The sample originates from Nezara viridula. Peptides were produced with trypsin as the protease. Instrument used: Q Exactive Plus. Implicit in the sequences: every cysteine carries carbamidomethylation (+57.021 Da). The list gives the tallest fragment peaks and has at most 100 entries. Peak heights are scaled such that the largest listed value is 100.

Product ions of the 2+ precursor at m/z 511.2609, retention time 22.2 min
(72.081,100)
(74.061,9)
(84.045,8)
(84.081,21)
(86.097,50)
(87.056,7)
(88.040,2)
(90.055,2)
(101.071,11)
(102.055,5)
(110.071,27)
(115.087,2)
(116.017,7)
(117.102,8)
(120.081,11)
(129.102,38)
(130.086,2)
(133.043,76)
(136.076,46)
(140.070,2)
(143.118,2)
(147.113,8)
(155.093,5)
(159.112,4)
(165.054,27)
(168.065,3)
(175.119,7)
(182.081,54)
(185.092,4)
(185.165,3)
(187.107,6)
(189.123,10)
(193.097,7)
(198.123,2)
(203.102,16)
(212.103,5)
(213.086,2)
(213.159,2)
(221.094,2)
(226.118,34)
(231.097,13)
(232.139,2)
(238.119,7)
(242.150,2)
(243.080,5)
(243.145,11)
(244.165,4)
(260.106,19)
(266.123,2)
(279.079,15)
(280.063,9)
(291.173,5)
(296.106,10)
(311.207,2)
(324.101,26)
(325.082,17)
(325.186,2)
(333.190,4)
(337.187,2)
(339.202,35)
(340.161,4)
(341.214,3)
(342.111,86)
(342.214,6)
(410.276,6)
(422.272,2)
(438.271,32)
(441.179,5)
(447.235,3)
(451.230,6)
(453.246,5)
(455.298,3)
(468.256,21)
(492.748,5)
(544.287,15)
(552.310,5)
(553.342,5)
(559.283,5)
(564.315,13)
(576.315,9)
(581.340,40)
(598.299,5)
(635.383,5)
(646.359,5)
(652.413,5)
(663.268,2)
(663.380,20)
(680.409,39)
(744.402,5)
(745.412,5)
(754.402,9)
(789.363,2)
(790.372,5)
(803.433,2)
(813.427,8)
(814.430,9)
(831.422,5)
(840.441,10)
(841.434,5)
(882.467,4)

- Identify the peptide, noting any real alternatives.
  1. KNPQIVCY - 98%

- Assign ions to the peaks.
  - 72.081: imm(V)
- 342.111: y2
- 133.043: imm(C(cam))
- 182.081: y1
- 86.097: imm(L/I)
- 136.076: imm(Y)
- 581.340: b5
- 680.409: b6
- 339.202: int. PQI
- 226.118: b2-NH3
- 438.271: int. PQIV
- 324.101: y2-H2O
- 468.256: b4
- 84.081: imm(K-NH3)
- 663.380: b6-NH3
- 260.106: int. VC
- 564.315: b5-NH3
- 243.145: b2
- 101.071: imm(Q)
- 840.441: b7
- 84.045: imm(Q-NH3)
- 87.056: imm(N)
- 451.230: b4-NH3
- 291.173: b5++
- 212.103: int. NP
- 441.179: y3
- 598.299: int. PQIVC
- 553.342: a5
- 453.246: int. NPQI
- 652.413: a6
- 340.161: int. NPQ
- 185.165: int. IV-CO
- 242.150: int. QI
- 213.159: int. IV

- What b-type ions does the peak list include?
  b2, b4, b5, b6 and b7.

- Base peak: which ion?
  The peak at m/z 72.081 is imm(V): the immonium ion of valine.

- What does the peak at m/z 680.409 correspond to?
  Ion: b6. m/z: 680.409. Corresponds to the first 6 residues (KNPQIV), charge 1+.